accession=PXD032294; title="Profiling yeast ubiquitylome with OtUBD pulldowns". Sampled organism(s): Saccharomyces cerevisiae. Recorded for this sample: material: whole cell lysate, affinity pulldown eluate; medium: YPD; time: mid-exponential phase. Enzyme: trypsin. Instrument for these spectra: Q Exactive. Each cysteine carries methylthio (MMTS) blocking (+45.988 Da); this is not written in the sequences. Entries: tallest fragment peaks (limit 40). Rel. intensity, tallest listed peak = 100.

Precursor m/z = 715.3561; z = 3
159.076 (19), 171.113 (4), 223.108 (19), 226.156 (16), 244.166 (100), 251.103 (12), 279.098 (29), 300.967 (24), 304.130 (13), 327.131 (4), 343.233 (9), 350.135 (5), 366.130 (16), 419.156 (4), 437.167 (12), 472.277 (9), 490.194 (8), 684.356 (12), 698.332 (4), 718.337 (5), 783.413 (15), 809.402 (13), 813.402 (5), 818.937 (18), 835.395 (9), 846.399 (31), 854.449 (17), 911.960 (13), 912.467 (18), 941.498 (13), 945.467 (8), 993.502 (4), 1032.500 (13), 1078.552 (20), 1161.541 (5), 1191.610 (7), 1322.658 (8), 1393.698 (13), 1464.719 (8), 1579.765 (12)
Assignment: ASYDAASSSLLHKEPDEVPK
Confidence in the match: very strong
Next best: nothing close
Formula: C93H146N24O34 | Mass error: +1.5 ppm | Share of listed intensity explained: 70% | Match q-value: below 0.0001 | Species: Saccharomyces cerevisiae | Order not shown by the fragments: A1-S2, S7-L11, P15-D16, P19-K20
Fragment matches: {"159.076": "b2", "223.108": "internal SY-CO", "226.156": "y2-H2O", "244.166": "y2", "251.103": "internal SY", "279.098": "internal YD", "304.130": "b3-H2O", "343.233": "y3", "350.135": "internal YDA", "366.130": "internal SYD", "419.156": "b4-H2O", "437.167": "b4", "472.277": "y4", "490.194": "b5-H2O", "684.356": "y6", "783.413": "y14++", "813.402": "y7", "818.937": "y15++", "854.449": "y16++", "911.960": "y17++", "912.467": "y17++ M+1", "941.498": "y8", "993.502": "y18++", "1078.552": "y9"}